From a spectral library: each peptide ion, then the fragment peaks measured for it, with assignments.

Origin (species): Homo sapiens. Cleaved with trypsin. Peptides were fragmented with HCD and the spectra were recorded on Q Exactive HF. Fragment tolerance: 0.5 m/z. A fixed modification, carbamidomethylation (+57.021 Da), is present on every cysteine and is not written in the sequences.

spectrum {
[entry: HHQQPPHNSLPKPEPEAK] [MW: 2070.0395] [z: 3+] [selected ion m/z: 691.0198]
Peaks
(129.1, 48)
(147.2, 21) (y(1))
(218.2, 37) (y(2))
(226.3, 36)
(249.2, 25)
(251.2, 30)
(258.1, 28)
(266.2, 20) (b(4)++)
(275.2, 41) (b(2))
(304.2, 31)
(322.2, 21)
(363.3, 22) (b(6)++)
(385.1, 23)
(394.0, 20)
(441.2, 35)
(444.2, 52) (y(4))
(445.3, 21) (y(4) 13C)
(452.3, 22)
(490.1, 25)
(523.4, 21) (b(9)-H2O++)
(531.3, 26) (b(4))
(532.3, 36) (b(9)++)
(541.6, 18)
(575.5, 17)
(579.7, 18)
(627.4, 79)
(628.4, 100) (b(5))
(629.4, 21) (b(5) 13C)
(648.3, 17)
(652.0, 23)
(662.6, 23)
(663.5, 28)
(670.4, 37) (y(6))
(671.5, 17) (y(6) 13C)
(673.5, 48)
(674.4, 44)
(682.6, 40)
(771.0, 18) (y(14)++)
(895.6, 34) (y(8))
(896.5, 18) (y(8) 13C)
}
ID confidence: near certain

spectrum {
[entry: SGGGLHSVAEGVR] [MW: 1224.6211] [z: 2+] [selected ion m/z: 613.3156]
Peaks
(129.1, 43)
(130.1, 39)
(147.1, 34)
(173.1, 57)
(175.1, 96) (y(1))
(201.2, 48)
(203.1, 23)
(226.2, 24)
(244.2, 35)
(259.0, 34) (b(4))
(331.2, 43) (y(3))
(344.1, 21) (a(5))
(356.1, 25)
(357.1, 34)
(358.1, 28)
(418.9, 25) (y(8)-H2O++)
(428.0, 59) (y(8)++)
(448.3, 24) (b(10)++)
(514.2, 44)
(531.3, 26) (y(5))
(585.4, 70)
(596.3, 42) (b(7))
(604.5, 27) (precursor-H2O++)
(630.4, 26) (y(6))
(715.4, 31)
(717.4, 100) (y(7))
(718.4, 29) (y(7) 13C)
(737.4, 26)
(854.5, 62) (y(8))
(855.5, 25) (y(8) 13C)
(878.4, 36)
(895.4, 50) (b(10))
(922.5, 24)
(938.4, 53)
(939.5, 30)
(966.5, 34)
(1023.5, 25) (a(12))
(1024.5, 22) (y(10))
(1051.5, 41) (b(12))
(1052.5, 26) (b(12) 13C)
}
ID confidence: near certain